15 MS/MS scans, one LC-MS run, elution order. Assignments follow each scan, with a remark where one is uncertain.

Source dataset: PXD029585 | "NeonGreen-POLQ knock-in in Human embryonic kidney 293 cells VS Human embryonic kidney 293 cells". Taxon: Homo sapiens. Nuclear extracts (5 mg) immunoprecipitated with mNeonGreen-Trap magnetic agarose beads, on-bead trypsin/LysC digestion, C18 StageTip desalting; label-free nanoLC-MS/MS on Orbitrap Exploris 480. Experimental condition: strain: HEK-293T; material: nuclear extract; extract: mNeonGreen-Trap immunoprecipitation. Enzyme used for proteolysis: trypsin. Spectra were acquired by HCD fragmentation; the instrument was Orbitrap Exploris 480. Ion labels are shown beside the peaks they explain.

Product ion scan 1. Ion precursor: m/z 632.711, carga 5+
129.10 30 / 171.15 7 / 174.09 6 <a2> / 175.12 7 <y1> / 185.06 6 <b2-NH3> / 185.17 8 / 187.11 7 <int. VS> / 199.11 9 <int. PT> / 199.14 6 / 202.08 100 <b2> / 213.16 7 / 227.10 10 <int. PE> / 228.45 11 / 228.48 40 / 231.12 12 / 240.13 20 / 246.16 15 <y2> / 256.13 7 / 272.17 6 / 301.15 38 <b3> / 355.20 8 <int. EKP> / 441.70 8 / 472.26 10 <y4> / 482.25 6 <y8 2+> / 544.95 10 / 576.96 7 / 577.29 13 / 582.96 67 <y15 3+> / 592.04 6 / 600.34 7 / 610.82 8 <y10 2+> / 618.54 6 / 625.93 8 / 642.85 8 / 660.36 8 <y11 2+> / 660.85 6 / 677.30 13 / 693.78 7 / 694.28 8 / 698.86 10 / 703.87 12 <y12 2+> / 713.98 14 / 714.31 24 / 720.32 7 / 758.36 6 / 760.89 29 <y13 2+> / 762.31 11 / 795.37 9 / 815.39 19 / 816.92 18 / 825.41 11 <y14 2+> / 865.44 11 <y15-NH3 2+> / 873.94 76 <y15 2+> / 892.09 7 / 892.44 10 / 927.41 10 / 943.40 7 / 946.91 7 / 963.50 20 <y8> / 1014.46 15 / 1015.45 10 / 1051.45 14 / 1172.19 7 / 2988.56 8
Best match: SNVVSPTKNEDNGAPENSVEKPHEKPEAR [0.90]
Calculated mass: 3158.5228 Da
Share of listed intensity explained: 49%
Bonds covered: 12 of 28
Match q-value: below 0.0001

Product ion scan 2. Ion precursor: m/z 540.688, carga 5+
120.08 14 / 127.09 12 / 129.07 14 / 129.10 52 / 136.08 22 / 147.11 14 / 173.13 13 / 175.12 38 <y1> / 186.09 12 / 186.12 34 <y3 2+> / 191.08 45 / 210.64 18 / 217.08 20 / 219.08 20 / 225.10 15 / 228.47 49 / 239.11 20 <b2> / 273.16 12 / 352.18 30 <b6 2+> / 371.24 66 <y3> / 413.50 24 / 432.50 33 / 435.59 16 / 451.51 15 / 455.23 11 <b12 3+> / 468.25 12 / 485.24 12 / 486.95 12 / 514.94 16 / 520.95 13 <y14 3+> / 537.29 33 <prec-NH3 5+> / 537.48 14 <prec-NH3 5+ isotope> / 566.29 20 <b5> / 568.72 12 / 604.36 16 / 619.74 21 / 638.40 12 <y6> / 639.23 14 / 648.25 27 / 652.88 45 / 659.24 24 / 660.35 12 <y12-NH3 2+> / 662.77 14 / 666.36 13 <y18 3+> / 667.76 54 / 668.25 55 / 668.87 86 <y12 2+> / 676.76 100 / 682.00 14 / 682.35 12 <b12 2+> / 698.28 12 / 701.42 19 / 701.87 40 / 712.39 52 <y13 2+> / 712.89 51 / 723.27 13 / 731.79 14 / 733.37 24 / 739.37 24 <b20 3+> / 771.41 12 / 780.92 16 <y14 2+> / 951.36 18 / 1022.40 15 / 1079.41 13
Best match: HTVVEHLVSHHSPQRTESPGIPVR [0.90]
Calculated mass: 2698.4052 Da
Share of listed intensity explained: 32%
Bonds covered: 10 of 23
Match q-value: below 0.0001

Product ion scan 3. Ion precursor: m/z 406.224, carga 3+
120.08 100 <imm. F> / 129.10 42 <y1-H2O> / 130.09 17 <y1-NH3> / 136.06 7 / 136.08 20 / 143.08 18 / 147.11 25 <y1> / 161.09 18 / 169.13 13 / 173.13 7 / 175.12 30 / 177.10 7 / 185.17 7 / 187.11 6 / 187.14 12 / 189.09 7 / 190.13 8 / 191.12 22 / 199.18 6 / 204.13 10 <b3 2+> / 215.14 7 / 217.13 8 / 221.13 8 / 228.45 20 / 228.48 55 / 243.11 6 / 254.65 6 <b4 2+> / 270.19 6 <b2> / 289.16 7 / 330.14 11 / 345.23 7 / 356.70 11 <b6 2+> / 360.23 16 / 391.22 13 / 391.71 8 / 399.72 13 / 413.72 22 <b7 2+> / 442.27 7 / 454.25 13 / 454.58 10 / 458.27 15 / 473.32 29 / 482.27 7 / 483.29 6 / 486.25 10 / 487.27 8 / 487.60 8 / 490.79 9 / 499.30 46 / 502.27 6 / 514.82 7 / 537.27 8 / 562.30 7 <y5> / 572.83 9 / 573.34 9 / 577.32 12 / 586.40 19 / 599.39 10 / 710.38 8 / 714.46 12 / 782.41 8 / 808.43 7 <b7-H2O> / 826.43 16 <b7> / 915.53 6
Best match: RLHTFGNPFK [0.99]
Calculated mass: 1215.6513 Da
Share of listed intensity explained: 29%
Bonds covered: 7 of 9
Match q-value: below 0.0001

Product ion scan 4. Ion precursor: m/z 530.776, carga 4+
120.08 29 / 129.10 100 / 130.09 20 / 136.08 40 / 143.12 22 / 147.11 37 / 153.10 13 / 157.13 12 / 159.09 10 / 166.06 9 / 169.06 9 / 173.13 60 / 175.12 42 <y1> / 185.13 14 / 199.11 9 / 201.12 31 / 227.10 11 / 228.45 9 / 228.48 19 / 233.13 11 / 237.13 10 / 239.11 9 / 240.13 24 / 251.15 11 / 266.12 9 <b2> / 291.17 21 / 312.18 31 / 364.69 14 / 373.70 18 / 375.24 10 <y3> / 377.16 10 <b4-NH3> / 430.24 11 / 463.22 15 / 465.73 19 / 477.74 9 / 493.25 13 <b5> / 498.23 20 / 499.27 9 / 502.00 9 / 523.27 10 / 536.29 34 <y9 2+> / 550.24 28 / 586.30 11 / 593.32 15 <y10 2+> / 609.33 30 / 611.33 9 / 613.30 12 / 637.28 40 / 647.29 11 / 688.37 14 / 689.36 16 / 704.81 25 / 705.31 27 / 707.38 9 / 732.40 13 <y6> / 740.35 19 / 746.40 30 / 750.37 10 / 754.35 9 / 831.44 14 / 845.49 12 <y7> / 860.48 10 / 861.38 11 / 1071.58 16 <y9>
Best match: QHGAVQSGGLNPELNDKLSR [0.90]
Calculated mass: 2119.0770 Da
Share of listed intensity explained: 14%
Bonds covered: 8 of 19
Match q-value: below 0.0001

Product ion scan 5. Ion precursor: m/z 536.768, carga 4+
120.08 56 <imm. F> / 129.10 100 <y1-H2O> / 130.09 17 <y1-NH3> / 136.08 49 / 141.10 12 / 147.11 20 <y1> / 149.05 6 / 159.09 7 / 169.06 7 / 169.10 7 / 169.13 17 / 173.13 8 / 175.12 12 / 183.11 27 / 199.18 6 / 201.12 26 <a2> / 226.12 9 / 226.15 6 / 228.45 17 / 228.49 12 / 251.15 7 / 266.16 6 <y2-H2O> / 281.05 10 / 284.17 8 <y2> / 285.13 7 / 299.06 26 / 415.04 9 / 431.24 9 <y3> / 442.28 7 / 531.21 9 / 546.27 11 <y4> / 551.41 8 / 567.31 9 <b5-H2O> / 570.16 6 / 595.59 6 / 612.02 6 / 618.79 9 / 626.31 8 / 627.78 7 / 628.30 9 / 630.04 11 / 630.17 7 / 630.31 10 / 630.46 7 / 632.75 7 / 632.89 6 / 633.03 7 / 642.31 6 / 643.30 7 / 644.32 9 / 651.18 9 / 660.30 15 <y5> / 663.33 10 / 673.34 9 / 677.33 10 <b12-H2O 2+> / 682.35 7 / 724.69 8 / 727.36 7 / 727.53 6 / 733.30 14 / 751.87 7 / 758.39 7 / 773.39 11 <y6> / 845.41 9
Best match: EVVKEEEEDKGVLNDFHK [0.90]
Calculated mass: 2143.0433 Da
Share of listed intensity explained: 37%
Bonds covered: 6 of 17
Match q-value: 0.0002

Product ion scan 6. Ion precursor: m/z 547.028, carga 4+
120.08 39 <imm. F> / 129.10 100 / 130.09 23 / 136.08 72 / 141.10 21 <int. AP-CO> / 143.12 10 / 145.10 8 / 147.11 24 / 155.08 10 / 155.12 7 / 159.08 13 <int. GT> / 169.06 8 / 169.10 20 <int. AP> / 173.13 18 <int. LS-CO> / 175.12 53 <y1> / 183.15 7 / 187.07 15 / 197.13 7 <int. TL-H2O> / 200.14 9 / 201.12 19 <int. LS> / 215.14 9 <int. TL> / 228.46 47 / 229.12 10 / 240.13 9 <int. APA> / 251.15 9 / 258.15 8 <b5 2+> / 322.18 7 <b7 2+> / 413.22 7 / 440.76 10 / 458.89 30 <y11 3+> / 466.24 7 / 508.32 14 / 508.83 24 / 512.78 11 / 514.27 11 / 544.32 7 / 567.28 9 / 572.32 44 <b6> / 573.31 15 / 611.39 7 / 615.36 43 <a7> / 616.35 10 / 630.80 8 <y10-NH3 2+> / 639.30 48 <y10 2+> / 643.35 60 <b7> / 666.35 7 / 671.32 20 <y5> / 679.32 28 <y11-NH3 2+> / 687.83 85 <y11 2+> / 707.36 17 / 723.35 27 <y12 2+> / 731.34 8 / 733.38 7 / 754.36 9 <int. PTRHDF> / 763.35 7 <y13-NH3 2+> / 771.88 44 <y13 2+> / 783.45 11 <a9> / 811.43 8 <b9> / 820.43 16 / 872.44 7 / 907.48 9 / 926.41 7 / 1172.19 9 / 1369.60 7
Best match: RGTLSGAPAPPTRHDFSFDR [0.90]
Calculated mass: 2184.0824 Da
Share of listed intensity explained: 54%
Bonds covered: 8 of 19
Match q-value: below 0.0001

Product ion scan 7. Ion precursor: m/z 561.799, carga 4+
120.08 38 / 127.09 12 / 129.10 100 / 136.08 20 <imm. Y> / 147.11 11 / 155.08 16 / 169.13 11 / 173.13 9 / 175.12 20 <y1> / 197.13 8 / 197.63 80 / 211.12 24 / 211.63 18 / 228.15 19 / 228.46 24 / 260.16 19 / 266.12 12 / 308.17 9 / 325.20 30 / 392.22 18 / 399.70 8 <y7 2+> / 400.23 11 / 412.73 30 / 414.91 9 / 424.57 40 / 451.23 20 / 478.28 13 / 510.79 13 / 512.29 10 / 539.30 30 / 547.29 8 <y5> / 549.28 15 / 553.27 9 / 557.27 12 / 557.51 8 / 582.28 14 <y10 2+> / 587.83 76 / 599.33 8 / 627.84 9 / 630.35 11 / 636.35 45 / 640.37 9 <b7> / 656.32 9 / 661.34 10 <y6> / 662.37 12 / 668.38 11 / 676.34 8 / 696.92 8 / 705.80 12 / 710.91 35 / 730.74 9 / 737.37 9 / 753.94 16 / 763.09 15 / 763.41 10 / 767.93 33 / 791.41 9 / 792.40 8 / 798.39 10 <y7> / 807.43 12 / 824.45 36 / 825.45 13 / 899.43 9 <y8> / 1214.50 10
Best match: VKQIGGGIQSITYTHNGDISR [0.90]
Calculated mass: 2243.1658 Da
Share of listed intensity explained: 9%
Bonds covered: 7 of 20
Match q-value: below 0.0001

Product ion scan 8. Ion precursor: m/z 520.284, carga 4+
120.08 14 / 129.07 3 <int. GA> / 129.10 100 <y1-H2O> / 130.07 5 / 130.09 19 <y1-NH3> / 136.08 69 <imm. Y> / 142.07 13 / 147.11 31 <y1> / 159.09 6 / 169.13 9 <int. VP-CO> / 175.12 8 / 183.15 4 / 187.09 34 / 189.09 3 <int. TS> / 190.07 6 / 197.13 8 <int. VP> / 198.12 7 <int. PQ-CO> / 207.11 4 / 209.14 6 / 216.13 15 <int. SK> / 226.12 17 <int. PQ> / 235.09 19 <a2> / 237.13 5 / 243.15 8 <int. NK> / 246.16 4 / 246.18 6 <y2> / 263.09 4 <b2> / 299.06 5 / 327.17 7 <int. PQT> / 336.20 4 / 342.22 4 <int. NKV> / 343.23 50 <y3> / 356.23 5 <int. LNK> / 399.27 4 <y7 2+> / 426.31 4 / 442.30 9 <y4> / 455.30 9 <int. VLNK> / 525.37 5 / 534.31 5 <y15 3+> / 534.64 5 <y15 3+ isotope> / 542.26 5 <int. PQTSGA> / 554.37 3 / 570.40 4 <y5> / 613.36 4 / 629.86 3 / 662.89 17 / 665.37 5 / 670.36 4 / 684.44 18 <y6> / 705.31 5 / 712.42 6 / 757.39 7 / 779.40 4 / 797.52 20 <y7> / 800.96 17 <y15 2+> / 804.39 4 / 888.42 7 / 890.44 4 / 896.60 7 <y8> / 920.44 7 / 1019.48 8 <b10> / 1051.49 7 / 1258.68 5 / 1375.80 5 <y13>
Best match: MMSKPQTSGAYVLNKVPVK [0.99]
Calculated mass: 2077.1064 Da
Share of listed intensity explained: 70%
Bonds covered: 12 of 18
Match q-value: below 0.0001

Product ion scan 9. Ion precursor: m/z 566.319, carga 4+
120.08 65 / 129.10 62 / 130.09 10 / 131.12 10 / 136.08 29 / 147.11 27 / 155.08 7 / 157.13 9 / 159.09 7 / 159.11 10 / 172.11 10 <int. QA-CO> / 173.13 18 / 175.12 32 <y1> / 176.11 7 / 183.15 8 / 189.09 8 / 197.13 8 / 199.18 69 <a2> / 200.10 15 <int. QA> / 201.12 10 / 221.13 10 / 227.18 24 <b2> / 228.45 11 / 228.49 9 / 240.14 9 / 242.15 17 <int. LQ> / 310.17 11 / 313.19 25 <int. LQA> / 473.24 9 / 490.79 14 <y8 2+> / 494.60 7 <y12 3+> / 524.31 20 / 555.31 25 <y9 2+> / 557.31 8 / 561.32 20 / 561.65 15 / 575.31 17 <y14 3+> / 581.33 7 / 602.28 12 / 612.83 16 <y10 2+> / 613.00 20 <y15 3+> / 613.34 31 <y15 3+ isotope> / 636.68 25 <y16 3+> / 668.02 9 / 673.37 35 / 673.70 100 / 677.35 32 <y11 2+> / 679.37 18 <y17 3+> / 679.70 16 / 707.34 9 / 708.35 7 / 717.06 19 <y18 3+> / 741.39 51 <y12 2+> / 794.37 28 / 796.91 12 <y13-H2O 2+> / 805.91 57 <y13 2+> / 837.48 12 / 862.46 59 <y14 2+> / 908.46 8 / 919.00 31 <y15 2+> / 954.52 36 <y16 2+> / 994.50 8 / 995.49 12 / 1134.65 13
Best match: ILQALLEKEDESQRLHLAR [0.99]
Calculated mass: 2261.2492 Da
Share of listed intensity explained: 49%
Bonds covered: 12 of 18
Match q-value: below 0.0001
Likely co-fragmented peptide: SEKEQVSISSFYYK, 3+, precursor 565.61. Ions: 147.11 y1, 310.17 y2, 473.24 y3, 602.28 b5, 707.34 y5, 794.37 y6

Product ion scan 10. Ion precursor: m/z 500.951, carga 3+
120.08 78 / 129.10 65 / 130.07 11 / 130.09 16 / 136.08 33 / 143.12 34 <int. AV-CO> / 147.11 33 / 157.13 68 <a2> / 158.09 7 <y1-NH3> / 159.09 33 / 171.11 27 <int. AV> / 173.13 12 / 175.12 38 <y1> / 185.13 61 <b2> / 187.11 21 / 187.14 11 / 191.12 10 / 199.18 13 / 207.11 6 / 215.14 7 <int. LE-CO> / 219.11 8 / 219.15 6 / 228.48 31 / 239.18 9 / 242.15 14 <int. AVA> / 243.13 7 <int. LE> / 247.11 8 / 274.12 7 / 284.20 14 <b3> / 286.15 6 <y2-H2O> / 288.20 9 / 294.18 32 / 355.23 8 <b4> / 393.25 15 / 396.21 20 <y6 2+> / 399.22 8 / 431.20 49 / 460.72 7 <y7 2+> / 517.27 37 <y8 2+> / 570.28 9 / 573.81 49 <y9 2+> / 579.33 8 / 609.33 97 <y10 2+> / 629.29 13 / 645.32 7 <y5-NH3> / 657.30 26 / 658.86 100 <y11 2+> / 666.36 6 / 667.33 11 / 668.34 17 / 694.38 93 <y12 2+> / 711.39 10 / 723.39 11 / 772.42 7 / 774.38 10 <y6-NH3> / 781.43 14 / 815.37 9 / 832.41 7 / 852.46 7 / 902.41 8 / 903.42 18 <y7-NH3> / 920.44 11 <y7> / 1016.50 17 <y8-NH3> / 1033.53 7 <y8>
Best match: IAVAILEETTRER [0.99]
Calculated mass: 1499.8308 Da
Share of listed intensity explained: 53%
Bonds covered: 8 of 12
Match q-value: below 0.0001

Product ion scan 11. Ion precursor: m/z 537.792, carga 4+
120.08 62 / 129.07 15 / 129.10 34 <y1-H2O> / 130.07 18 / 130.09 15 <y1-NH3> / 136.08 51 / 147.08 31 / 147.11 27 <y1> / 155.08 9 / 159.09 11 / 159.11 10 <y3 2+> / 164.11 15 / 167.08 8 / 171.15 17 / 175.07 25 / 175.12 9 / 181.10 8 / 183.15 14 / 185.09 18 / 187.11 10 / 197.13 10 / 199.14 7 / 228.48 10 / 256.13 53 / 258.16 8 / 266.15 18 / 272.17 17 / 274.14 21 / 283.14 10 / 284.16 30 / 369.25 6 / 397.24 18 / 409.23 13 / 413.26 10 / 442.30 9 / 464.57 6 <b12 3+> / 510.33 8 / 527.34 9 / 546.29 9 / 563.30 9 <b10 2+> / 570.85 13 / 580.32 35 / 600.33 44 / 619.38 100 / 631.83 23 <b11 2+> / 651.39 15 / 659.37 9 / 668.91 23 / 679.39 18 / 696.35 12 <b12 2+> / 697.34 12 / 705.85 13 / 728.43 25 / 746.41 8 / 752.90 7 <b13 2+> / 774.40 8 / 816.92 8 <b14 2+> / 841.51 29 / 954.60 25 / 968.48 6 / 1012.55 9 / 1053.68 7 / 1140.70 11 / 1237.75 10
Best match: ELRAEAERLGHELQQAGLK [0.90]
Calculated mass: 2147.1447 Da
Share of listed intensity explained: 13%
Bonds covered: 7 of 18
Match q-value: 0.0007

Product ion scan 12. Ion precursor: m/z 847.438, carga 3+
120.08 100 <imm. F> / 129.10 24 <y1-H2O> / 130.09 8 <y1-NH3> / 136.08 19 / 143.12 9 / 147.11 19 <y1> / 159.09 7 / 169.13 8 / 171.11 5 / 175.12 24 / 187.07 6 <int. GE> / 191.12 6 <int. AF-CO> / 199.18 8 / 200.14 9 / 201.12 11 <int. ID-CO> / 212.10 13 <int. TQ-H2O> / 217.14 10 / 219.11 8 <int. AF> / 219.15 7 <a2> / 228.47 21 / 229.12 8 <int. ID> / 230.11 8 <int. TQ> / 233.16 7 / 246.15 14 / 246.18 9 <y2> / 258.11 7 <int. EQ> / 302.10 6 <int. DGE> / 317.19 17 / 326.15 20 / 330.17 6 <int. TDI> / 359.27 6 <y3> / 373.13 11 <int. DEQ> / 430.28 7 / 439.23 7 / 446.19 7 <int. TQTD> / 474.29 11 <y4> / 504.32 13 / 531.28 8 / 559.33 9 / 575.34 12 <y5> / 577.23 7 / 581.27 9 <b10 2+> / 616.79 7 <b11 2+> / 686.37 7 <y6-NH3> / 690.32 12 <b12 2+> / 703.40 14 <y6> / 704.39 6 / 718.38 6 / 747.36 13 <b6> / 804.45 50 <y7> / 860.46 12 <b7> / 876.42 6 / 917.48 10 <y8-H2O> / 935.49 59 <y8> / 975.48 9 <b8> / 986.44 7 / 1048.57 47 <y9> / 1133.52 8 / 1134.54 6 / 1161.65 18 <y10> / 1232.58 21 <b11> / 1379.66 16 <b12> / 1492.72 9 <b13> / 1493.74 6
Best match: VFKDEQIDGEAFLLMTQTDIVK [0.99]
Calculated mass: 2539.2880 Da
Share of listed intensity explained: 69%
Bonds covered: 15 of 21
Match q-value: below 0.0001

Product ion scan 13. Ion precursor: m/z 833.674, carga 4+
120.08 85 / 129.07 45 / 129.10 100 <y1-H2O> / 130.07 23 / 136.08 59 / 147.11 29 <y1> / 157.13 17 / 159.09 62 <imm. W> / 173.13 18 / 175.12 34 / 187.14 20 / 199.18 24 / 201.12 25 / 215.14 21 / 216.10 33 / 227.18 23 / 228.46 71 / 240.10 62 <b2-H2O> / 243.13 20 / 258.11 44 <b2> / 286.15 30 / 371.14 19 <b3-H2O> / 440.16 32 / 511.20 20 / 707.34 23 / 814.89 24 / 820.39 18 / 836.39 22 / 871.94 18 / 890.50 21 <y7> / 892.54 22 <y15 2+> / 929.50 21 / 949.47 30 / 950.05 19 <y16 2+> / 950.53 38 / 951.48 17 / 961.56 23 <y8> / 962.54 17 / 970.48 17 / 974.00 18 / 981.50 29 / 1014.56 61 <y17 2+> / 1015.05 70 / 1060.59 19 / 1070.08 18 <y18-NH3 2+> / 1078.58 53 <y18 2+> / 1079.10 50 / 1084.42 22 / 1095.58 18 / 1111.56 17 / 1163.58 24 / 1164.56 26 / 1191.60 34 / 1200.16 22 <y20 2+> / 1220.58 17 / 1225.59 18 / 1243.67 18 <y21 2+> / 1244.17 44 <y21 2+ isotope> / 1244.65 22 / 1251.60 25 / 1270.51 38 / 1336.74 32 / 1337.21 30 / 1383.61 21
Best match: EQMSALGESGWQEDINRLQVVASQWTLKK [0.90]
Calculated mass: 3330.6667 Da
Share of listed intensity explained: 31%
Bonds covered: 10 of 28
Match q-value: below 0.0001

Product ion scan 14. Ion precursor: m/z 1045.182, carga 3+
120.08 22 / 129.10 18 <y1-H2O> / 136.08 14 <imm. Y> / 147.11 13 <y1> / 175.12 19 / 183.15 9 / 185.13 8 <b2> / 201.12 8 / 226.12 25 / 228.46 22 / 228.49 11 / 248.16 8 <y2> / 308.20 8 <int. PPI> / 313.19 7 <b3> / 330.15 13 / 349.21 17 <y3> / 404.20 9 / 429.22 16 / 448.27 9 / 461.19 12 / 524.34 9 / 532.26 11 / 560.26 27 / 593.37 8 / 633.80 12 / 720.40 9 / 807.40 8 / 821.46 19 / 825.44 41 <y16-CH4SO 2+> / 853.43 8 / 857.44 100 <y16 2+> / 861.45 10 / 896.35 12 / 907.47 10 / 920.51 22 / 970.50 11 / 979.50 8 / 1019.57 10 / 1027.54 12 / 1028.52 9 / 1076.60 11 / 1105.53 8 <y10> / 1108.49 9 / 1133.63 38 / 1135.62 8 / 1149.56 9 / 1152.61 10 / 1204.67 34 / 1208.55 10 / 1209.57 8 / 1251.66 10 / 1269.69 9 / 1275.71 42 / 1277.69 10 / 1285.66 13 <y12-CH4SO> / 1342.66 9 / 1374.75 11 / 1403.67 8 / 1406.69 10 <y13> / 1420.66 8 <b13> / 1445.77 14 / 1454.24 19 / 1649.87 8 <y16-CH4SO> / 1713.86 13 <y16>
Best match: AIQPDAGYYNDLVPPIGMLNNPM(ox)NAVTTK [0.50]; or AIQPDAGYYNDLVPPIGM(ox)LNNPMNAVTTK [0.40]
The site of the modification is ambiguous.

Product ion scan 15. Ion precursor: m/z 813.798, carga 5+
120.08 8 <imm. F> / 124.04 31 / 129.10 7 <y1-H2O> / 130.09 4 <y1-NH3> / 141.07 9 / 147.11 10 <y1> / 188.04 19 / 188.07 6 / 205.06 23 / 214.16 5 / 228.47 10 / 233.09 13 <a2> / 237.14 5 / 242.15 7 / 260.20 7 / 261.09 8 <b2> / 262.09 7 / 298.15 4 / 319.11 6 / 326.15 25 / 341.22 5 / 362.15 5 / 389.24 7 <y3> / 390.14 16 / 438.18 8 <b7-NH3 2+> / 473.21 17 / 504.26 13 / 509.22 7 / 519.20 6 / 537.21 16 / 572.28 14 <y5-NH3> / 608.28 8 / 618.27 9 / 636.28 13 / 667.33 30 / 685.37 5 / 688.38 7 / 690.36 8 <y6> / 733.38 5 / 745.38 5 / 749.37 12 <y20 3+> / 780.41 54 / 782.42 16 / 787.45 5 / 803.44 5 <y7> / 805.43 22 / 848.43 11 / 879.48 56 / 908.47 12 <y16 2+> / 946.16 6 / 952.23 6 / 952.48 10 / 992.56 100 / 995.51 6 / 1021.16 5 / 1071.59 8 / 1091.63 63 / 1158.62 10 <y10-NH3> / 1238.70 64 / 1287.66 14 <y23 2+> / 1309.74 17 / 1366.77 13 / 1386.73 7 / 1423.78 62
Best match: MEPENKYLPELM(ox)AEKDSLDPSFTHAMQLLTAEIEK [0.60]
Likely co-fragmented peptide: GM(ox)GGAFVLVLYDEIK, 2+, precursor 814.42. Ions: 205.06 b2, 260.20 y2, 262.09 b3, 319.11 b4, 390.14 b5, 504.26 y4, 537.21 b6, 636.28 b7, 667.33 y5, 780.41 y6, 848.43 b9, 879.48 y7, 992.56 y8, 1091.63 y9, 1238.70 y10, 1309.74 y11, 1366.77 y12, 1423.78 y13